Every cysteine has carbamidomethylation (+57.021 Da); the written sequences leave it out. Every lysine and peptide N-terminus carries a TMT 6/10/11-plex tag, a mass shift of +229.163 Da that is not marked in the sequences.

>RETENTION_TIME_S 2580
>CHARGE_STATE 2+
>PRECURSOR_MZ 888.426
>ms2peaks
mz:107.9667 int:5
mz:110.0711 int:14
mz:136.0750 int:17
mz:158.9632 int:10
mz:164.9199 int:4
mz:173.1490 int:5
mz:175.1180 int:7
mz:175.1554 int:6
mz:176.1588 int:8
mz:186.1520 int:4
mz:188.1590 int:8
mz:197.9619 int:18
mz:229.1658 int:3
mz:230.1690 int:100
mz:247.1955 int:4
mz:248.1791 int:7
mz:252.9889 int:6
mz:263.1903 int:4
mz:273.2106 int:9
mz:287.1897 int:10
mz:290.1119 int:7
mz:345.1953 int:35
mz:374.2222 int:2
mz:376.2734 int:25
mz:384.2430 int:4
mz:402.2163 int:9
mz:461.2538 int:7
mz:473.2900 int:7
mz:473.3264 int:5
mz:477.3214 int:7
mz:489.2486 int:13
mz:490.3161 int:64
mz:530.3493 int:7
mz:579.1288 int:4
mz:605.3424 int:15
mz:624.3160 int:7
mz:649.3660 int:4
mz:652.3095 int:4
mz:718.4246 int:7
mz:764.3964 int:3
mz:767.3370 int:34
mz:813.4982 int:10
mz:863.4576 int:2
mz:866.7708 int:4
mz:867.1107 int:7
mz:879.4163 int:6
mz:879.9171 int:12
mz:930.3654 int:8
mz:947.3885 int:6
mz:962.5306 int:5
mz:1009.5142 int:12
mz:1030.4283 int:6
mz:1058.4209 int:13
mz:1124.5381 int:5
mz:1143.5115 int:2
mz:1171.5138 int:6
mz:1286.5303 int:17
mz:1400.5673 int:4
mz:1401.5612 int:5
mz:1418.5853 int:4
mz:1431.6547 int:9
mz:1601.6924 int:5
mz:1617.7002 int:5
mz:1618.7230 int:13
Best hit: DGSYDM(diox)QIDNK
Assignment confidence: good
Modifications: dioxidation on M6
Theoretical neutral mass: 1774.8449 Da
Matched intensity: 66%
Bond coverage: 10 of 10
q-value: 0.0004
Taxon: Mus musculus
Observed mass: 1774.837 Da
Residues the ladder does not order: none
Ion assignments: tag ion at 230.1690, y2 at 490.3161, b1 at 345.1953, b5 at 767.3370, y1 at 376.2734, imm. Y at 136.0750, b9 at 1286.5303, y3 at 605.3424, b3 at 489.2486, b7 at 1058.4209, y6 at 1009.5142, precursor-NH3++ at 879.9171, y10 at 1431.6547, b2 at 402.2163, b6 at 930.3654, y4 at 718.4246, a3 at 461.2538, y2-NH3 at 473.2900, a4 at 624.3160, precursor-H2O++ at 879.4163, b8 at 1171.5138, a7 at 1030.4283, b10 isotope at 1401.5612, y7 at 1124.5381, b4 at 652.3095, b10 at 1400.5673, a8 at 1143.5115, a2 at 374.2222

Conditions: Source species: Mus musculus. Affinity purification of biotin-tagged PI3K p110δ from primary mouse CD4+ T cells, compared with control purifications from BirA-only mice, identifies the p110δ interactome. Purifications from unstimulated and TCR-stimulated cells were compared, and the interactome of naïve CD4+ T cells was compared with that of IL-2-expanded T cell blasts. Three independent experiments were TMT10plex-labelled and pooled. Proteolytic enzyme: trypsin. The mass spectrometer used was Q Exactive Plus, with HCD as the fragmentation method.